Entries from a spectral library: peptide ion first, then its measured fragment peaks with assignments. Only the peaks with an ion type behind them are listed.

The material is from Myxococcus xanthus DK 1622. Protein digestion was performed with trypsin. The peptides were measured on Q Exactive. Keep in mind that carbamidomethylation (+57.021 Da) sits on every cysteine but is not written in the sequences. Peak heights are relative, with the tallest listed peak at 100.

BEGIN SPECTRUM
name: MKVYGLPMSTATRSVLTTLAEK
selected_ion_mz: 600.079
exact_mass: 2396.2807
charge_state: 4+
#MZ, Rel. Int., Ion
739.414, 100, y14 2+
692.380, 49, b6
804.937, 35, y15 2+
201.105, 30, internal PM-CO
695.898, 28, y13 2+
853.461, 28, y16 2+
258.145, 21, y2-H2O
569.309, 20, y16 3+
347.193, 20, y3
215.140, 18, internal LT
645.377, 18, y12 2+
320.161, 16, internal VYG
276.154, 14, y2
730.403, 14, y14-H2O 2+
664.385, 14, a6
775.447, 13, y7
579.296, 12, b5
229.100, 12, internal PM
171.113, 12, internal GL
662.370, 10, y6
185.128, 10, internal LA
235.142, 6, internal VY-CO
263.139, 5, internal VY
460.279, 5, y4
187.144, 5, internal LT-CO
795.926, 4, y15-H2O 2+
260.143, 4, b2
433.248, 4, internal VYGL
771.416, 4, b7-H2O
END SPECTRUM
Conf.: 99%

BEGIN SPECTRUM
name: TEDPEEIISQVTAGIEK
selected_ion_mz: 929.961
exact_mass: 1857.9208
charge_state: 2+
#MZ, Rel. Int., Ion
932.504, 100, y9
1045.588, 97, y10
356.145, 71, internal PEE
469.230, 49, internal PEEI
618.346, 45, y6
1158.674, 40, y11
346.124, 38, b3
471.172, 34, internal EDPE
446.261, 33, y4
203.103, 31, a2
701.262, 30, b6
814.345, 27, b7
231.098, 26, b2
517.297, 24, y5
717.413, 24, y7
1287.716, 24, y12
1513.812, 22, y14
757.408, 21, y14 2+
342.130, 20, internal EDP
845.473, 19, y8
129.102, 19, y1-H2O
276.155, 19, y2
147.113, 16, y1
213.087, 13, b2-H2O
258.144, 12, y2-H2O
582.314, 12, internal PEEII
443.177, 11, b4
END SPECTRUM
Conf.: 90%

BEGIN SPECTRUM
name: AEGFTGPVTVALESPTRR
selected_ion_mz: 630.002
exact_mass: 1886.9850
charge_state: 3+
#MZ, Rel. Int., Ion
844.460, 100, y16 2+
742.416, 87, y14 2+
691.891, 62, y13 2+
173.092, 52, a2
201.087, 43, b2
663.380, 33, y12 2+
175.119, 25, y1
258.109, 24, b3
155.082, 19, internal GP
815.949, 16, y15 2+
177.102, 14, internal GF-CO
565.322, 9, y10 2+
835.455, 8, y16-H2O 2+
205.097, 8, internal GF
616.353, 8, y5
217.082, 6, internal ES
912.493, 6, y8-NH3
288.137, 6, internal GFT-H2O
187.072, 5, internal EG
169.134, 5, internal PV-CO
306.146, 5, internal GFT
929.518, 3, y8
728.368, 3, y6-NH3
599.327, 3, y5-NH3
733.410, 3, y14-H2O 2+
1112.616, 3, y10-NH3
308.682, 3, y5 2+
197.130, 3, internal PV
900.473, 3, y17-NH3 2+
614.856, 3, y11 2+
END SPECTRUM
Conf.: 99%

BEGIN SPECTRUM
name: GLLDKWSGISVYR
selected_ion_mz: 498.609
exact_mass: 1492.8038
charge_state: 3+
#MZ, Rel. Int., Ion
143.118, 100, a2
524.284, 62, y4
175.119, 46, y1
781.417, 42, y7
136.076, 31, imm. Y
171.113, 30, b2
967.496, 28, y8
338.182, 25, y2
159.091, 22, imm. W
857.441, 20, b8
694.391, 20, y6
159.113, 14, internal SV-CO
201.123, 14, internal IS
244.129, 11, internal DK
321.155, 10, y2-NH3
437.248, 10, y3
158.093, 9, y1-NH3
187.108, 8, internal SV
229.118, 5, internal LD
173.129, 5, internal IS-CO
112.087, 4, imm. R-NH3
548.301, 4, y9 2+
227.176, 4, internal LL
183.113, 4, internal IS-H2O
284.199, 3, b3
543.288, 3, internal LDKW
199.181, 3, internal LL-CO
END SPECTRUM
Conf.: 99%

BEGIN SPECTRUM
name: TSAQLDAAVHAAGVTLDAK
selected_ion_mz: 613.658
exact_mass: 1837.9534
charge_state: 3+
#MZ, Rel. Int., Ion
161.092, 100, a2
218.150, 99, y2
171.076, 98, b2-H2O
189.087, 83, b2
982.531, 82, y10
726.395, 75, y15 2+
845.472, 72, y9
242.113, 69, b3-H2O
200.103, 60, internal AQ
491.770, 54, y10 2+
669.854, 51, y14 2+
774.436, 50, y8
129.102, 49, y1-H2O
147.113, 48, y1
781.914, 46, y16-NH3 2+
143.081, 30, internal AA
703.399, 30, y7
825.943, 30, y17 2+
333.177, 28, y3
547.310, 26, y5
258.109, 23, internal DAA
130.086, 21, y1-NH3
131.082, 19, internal SA-CO
159.077, 19, internal SA
1081.598, 18, y11
790.418, 17, y16 2+
388.185, 17, b4
541.304, 17, y11 2+
287.135, 16, internal SAQ
576.824, 15, y12 2+
357.177, 15, internal QLD
300.154, 14, internal LDA
371.195, 12, internal LDAA
209.104, 12, internal HA
229.118, 12, internal LD
330.165, 12, internal TLD
1152.635, 12, y12
201.123, 12, y2-NH3
200.139, 11, y2-H2O
187.071, 11, internal DA
781.419, 11, y16-H2O 2+
260.122, 11, b3
446.261, 10, y4
END SPECTRUM
Conf.: 99%